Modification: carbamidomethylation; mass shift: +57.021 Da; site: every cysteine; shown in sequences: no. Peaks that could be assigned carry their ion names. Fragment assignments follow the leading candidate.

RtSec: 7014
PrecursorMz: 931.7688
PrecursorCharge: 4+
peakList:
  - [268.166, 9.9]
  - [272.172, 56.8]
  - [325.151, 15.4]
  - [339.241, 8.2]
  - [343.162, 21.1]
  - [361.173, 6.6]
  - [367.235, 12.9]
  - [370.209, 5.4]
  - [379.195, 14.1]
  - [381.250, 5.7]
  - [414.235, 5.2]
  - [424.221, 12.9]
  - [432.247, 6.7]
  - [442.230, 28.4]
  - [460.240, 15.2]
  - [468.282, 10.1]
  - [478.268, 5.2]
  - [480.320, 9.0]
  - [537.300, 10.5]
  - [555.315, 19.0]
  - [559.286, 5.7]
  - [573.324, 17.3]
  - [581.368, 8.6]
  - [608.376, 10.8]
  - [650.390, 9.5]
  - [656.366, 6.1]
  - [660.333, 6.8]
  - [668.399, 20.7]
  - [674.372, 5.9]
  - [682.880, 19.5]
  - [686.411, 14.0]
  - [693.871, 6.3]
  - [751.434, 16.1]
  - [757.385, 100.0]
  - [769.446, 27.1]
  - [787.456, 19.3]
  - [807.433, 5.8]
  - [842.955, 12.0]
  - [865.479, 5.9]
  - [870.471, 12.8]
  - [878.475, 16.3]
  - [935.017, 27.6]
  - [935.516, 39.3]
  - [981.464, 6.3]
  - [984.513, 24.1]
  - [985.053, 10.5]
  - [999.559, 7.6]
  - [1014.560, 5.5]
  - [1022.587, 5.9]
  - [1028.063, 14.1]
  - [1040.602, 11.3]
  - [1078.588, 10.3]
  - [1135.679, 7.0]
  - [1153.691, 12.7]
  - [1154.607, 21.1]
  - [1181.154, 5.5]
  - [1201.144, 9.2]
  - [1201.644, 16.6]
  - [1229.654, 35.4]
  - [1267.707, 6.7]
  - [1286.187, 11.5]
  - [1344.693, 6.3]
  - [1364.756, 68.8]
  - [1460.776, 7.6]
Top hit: none found
Measured neutral mass: 3723.046 Da

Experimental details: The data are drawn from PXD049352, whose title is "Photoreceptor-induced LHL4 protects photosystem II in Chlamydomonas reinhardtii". This one is from Chlamydomonas reinhardtii. enzyme=trypsin. Run on Orbitrap Exploris 480.